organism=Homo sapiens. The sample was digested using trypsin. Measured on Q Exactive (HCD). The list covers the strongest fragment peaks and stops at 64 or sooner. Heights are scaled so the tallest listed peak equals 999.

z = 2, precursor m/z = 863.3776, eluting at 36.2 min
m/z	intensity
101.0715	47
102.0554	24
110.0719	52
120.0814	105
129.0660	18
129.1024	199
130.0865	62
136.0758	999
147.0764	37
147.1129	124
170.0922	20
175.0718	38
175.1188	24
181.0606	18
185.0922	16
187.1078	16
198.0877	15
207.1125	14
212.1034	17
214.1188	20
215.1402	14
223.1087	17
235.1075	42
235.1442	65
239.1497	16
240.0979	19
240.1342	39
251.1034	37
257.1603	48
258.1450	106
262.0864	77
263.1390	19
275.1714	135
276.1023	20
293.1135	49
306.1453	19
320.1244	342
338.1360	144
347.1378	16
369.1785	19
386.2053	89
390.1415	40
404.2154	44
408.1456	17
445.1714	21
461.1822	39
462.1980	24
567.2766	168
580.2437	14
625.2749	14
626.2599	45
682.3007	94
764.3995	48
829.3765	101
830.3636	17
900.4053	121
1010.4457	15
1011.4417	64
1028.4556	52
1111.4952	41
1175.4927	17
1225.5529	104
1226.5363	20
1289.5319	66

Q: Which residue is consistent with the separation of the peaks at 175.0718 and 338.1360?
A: Gap 163.0642: tyrosine (Y), residue mass 163.0633.

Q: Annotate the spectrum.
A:
147.1129 y1+
275.1714 y2+
404.2154 y3+
567.2766 y4+
682.3007 y5+
829.3765 y6+
900.4053 y7+
1028.4556 y8+
1175.4927 y9+
1289.5319 y10+
175.0718 b2+
338.1360 b3+
129.1024 y1-H2O+
130.0865 y1-NH3+
257.1603 y2-H2O+
258.1450 y2-NH3+
386.2053 y3-H2O+
1010.4457 y8-H2O+
1011.4417 y8-NH3+
1225.5529 y10-CH4SO+
320.1244 b3-H2O+
147.0764 a2+
214.1188 int VN
223.1087 int SY-CO
235.1442 int YV-CO
251.1034 int SY
262.0864 int NM[+15.9949]
263.1390 int YV
276.1023 int M[+15.9949]Q
293.1135 int YE
347.1378 int M[+15.9949]QA
390.1415 int NM[+15.9949]Q
461.1822 int NM[+15.9949]QA
462.1980 int QAFD
101.0715 immonium Q
102.0554 immonium E
120.0814 immonium F
136.0758 immonium Y

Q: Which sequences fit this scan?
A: SSYVNM[+15.9949]QAFDYEQK - 0.99

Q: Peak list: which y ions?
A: y1, y2, y3, y4, y5, y6, y7, y8, y9 and y10.

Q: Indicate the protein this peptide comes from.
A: Protein bicaudal C homolog 1 (BICC1, Q9H694), residues 721 to 734.

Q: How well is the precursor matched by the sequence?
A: +3.2 ppm, based on a calculated m/z of 863.3749.

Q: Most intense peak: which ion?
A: m/z 136.0758 is assigned as immonium Y, that is, the immonium ion of tyrosine.